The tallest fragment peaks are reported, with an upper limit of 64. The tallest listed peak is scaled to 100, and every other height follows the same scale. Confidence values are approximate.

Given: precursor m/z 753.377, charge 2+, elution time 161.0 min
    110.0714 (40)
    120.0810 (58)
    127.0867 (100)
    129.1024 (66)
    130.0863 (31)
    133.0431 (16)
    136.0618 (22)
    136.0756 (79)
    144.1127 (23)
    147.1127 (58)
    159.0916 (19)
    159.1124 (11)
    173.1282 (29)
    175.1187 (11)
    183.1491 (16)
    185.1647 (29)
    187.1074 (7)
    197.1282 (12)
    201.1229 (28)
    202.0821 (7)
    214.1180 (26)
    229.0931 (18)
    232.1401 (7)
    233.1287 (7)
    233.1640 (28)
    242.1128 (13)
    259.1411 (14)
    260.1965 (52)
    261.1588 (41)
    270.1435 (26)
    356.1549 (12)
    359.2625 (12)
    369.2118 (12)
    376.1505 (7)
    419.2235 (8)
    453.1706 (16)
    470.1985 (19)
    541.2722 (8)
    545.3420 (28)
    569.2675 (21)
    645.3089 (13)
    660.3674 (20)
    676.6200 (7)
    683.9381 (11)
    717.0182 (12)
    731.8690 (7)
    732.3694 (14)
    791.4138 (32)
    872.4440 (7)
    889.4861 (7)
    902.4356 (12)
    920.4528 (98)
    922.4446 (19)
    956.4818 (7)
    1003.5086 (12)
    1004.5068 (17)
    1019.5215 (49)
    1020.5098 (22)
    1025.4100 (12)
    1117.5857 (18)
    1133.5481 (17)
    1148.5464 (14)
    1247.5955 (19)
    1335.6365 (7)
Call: [Carbamyl]-KSNNVEMDWVLK
Conf.: 95%
Runners-up: none
Theoretical neutral mass: 1504.7344 Da
Intensity explained: 41%
From protein: Heterogeneous nuclear ribonucleoprotein H (HNRNPH1, P31943)
Taxon: Homo sapiens
Residues the ladder does not order: K1-S2
Peak identities:
  920.4528 y7
  129.1024 y1-H2O
  147.1127 y1
  260.1965 y2
  1019.5215 y8
  791.4138 y6
  130.0863 y1-NH3
  545.3420 y4
  144.1127 a1
  569.2675 b5-NH3
  660.3674 y5
  159.0916 immonium W
  1247.5955 y10
  470.1985 b4-NH3
  1133.5481 y9
  259.1411 b2
  242.1128 b2-NH3
  359.2625 y3
  902.4356 y7-H2O
  356.1549 b3-NH3

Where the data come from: Biological source: Homo sapiens. Sample conditions: strain: LoVo. Fragmented using HCD.